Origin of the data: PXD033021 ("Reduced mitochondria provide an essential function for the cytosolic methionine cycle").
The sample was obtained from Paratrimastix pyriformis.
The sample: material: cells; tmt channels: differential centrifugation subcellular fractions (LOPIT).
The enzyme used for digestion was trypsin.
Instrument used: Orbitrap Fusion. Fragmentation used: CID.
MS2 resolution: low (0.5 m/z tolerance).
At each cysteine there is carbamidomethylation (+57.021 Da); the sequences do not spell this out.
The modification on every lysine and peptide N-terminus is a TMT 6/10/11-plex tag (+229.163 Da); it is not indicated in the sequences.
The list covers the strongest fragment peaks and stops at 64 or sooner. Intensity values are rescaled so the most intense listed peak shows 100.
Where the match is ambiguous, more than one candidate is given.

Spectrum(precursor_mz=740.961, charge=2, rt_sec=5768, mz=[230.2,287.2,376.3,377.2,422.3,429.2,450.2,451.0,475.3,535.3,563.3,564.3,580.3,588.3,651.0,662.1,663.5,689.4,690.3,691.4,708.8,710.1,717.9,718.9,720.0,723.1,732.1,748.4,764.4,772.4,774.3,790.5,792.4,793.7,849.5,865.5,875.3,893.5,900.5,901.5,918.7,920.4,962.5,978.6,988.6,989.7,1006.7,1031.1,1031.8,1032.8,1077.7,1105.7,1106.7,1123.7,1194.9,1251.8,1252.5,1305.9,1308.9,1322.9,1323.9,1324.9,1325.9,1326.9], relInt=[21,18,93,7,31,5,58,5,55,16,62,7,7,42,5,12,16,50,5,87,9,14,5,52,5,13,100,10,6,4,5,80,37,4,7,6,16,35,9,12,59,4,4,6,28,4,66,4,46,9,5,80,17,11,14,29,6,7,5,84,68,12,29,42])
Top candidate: GYLQTTLVK (confidence 99%)
Mods: only the fixed ones
Calculated mass: 1479.9067 Da
Backbone bonds with an ion: 8 of 8
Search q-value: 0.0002
From protein: CPBP family intramembrane metalloprotease (PAPYR_777, A0ABQ8UWB1)
Fragment annotation:
ion	m/z
y1	376.3
y2	475.3
y3	588.3
y4	689.4
y5	790.5
y6	918.7
y7	1031.8
y8	1194.9
b1	287.2
b2	450.2
b3	563.3
b4	691.4
b5	792.4
b6	893.5
b7	1006.7
b8	1105.7
y6-18	900.5
y6-17	901.5
b5-18	774.3
b6-18	875.3
b7-18	988.6
a2	422.3
a3	535.3
a5	764.4
a6	865.5
a7	978.6
a8	1077.7
p-18^2	732.1
y1 isotope	377.2
b3 isotope	564.3
y4 isotope	690.3
y7 isotope	1032.8
b8 isotope	1106.7